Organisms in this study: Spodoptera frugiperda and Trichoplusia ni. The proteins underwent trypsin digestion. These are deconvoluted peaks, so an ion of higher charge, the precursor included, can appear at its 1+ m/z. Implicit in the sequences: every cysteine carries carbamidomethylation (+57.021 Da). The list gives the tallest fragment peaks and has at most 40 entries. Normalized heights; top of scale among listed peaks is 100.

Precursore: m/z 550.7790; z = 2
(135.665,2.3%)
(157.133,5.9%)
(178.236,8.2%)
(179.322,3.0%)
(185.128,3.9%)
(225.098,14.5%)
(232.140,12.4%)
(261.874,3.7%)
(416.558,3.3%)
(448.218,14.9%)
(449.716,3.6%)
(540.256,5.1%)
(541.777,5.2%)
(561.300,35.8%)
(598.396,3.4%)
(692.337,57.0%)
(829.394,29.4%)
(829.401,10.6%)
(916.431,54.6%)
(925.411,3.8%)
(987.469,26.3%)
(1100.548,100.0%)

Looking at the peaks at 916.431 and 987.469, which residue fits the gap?
The gap equals 71.038 and corresponds to alanine (A), which has a residue mass of 71.037.

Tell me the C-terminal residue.
Residue: arginine (R).

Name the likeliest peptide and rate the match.
IASHMISEGR - near certain

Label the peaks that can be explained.
- 232.14: y2
- 448.22: y4
- 561.30: y5
- 692.34: y6
- 829.40: y7
- 916.43: y8
- 987.47: y9
- 185.13: b2
- 540.26: b5
- 449.72: y8-H2O^2
- 157.13: a2
- 541.78: precursor-H2O^2
- 1100.55: precursor
- 225.10: int. SH